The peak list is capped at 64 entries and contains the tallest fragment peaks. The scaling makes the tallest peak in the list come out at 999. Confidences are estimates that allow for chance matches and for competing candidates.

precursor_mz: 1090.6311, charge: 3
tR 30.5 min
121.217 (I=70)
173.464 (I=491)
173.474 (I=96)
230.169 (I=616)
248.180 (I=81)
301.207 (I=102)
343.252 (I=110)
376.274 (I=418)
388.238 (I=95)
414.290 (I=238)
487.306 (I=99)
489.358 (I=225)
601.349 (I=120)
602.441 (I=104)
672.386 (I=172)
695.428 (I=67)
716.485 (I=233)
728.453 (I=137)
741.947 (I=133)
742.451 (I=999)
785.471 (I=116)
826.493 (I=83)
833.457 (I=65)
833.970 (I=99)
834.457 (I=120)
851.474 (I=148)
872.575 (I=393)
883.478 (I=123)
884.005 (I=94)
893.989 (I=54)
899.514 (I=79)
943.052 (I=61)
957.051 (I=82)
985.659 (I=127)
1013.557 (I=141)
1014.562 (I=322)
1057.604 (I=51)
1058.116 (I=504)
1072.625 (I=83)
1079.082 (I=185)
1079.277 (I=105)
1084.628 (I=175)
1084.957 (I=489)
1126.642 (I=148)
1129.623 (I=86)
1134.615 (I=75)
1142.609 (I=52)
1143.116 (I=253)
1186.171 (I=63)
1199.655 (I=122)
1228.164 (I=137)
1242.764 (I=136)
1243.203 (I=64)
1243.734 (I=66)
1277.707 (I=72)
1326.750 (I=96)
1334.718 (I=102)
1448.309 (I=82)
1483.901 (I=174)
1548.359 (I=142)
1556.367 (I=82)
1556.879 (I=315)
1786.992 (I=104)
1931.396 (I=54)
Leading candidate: (tmt)-ASVNALNNLK(tmt)PANFDQ(deam)QLGVNIIK(tmt), high, 90% / (tmt)-ASVNALNNLK(tmt)PANFDQQ(deam)LGVNIIK(tmt), very low, 10%
Mods: a TMT 6/10/11-plex tag on the N-terminus, a TMT 6/10/11-plex tag on K10, deamidation on Q16 and a TMT 6/10/11-plex tag on K24 | Molecular formula: C138[13C]12H248N35[15N]3O42 | Calculated mass: 3268.8752 Da | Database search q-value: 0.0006 | Protein: Mitochondrial heat shock protein 60-like protein (CTHT_0006080, G0RYB3) | Organism: Chaetomium thermophilum | Observed mass: 3268.871 Da | Stretches of unproven order: P11-A12, N13-F14
Matched peaks, assuming the first: 742.45 b10++, 230.17 intact tag, 1084.96 precursor-NH3+++, 376.27 y1+, 872.58 y6+, 1014.56 b15++, 1143.12 b17++, 716.49 y4+, 489.36 y2+, 1079.08 b16++, 1084.63 precursor-H2O+++, 1483.90 b10+, 672.39 b5+, 1126.64 b9+, 1013.56 b8+, 1228.16 b19++, 1242.76 y9+, 985.66 y7+, 1199.66 b18++, 601.35 b4+, 785.47 b6+, 602.44 y3+, 1786.99 y14+, 1334.72 b21++, 301.21 b1+, 487.31 b3+, 1326.75 y20-NH3++, 388.24 b2+, 826.49 b12++, 1072.63 y15++, 957.05 b14++, 899.51 b7+, 1134.62 b17-NH3++, 1277.71 b20++, 1243.20 y18++, 893.99 y14++

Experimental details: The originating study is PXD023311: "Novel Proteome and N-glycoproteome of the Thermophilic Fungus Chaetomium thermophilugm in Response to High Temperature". Taxon: Thermochaetoides thermophila. Protein cleavage by trypsin. Spectra were recorded on Q Exactive Plus using HCD fragmentation.